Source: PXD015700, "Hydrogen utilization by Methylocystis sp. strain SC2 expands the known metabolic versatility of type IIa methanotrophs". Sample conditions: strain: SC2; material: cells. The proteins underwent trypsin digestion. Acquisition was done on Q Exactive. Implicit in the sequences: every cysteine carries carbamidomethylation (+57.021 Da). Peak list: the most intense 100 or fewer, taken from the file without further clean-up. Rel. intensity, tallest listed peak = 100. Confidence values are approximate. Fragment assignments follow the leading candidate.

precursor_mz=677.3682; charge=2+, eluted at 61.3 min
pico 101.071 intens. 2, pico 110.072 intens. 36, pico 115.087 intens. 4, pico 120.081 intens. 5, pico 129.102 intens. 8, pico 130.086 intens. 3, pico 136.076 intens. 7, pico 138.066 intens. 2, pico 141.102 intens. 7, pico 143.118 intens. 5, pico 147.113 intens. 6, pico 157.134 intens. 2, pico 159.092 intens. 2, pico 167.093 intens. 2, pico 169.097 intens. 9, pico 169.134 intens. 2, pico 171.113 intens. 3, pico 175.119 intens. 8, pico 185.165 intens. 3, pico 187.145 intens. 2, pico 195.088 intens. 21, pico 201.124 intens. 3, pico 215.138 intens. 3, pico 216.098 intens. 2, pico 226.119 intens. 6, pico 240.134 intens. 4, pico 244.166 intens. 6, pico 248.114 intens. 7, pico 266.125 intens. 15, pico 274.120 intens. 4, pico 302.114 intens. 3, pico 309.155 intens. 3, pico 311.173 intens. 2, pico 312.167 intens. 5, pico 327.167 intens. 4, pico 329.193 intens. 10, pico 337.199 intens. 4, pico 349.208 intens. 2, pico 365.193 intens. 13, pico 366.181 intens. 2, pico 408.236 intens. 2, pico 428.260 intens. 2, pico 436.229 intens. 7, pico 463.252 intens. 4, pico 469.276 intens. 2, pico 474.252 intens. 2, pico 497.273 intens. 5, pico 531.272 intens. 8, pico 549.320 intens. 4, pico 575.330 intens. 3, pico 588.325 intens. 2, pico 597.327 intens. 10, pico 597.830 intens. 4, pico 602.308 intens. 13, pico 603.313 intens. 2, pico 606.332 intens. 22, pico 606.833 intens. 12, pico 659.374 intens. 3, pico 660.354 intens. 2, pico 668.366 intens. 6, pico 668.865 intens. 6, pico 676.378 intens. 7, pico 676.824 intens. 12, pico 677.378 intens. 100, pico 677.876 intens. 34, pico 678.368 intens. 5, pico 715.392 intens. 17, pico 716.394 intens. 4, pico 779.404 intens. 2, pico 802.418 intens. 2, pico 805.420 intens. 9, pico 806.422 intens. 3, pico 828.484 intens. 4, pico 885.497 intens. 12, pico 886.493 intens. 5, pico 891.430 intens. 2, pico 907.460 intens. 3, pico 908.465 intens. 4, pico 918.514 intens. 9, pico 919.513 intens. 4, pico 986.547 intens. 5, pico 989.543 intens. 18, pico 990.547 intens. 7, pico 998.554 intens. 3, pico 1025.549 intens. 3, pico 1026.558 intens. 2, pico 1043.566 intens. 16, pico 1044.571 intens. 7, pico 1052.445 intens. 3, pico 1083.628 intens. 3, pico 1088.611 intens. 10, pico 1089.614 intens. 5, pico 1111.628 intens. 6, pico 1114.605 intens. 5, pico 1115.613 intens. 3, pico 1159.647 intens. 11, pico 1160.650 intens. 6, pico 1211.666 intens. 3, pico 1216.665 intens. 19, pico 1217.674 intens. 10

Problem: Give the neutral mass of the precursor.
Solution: Using (m/z − 1.00728) × 2, the mass is 1352.722 Da.

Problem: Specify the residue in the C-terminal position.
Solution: Arginine, R.

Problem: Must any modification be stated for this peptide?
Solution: No reportable modification.

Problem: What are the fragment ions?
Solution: 110.072 -> immonium H; 120.081 -> immonium F; 143.118 -> int AV-CO; 167.093 -> a2+; 171.113 -> int AV; 175.119 -> y1+; 195.088 -> b2+; 248.114 -> b3-H2O+; 266.125 -> b3+; 312.167 -> y3-NH3+; 329.193 -> y3+; 337.199 -> a4+; 365.193 -> b4+; 408.236 -> a5+; 428.260 -> y4+; 436.229 -> b5+; 549.320 -> b6+; 575.330 -> y5+; 668.366 -> precursor-H2O++; 668.865 -> precursor-H2O++ iso1; 779.404 -> b8+; 805.420 -> y7+; 806.422 -> y7+ iso1; 908.465 -> b9-H2O+; 989.543 -> y9+; 990.547 -> y9+ iso1; 1025.549 -> b10+; 1026.558 -> b10+ iso1; 1088.611 -> y10+; 1089.614 -> y10+ iso1; 1159.647 -> y11+; 1160.650 -> y11+ iso1; 1216.665 -> y12+; 1217.674 -> y12+ iso1

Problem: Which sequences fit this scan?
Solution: HGAVALETFVPGR
Match probability: 99%

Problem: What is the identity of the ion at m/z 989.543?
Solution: Peak at m/z 989.543, assigned y9+: the last 9 residues (ALETFVPGR), charge 1+.

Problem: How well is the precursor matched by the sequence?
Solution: The error is +1.3 ppm, given a calculated m/z of 677.3673.

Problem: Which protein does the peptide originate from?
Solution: Cyclic nucleotide-binding domain-containing protein (F7D13_02295, A0ABX6EDK9, Methylocystis rosea), residues 55 to 67 (shared; other genes: 1).

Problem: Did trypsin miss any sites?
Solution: The peptide contains none.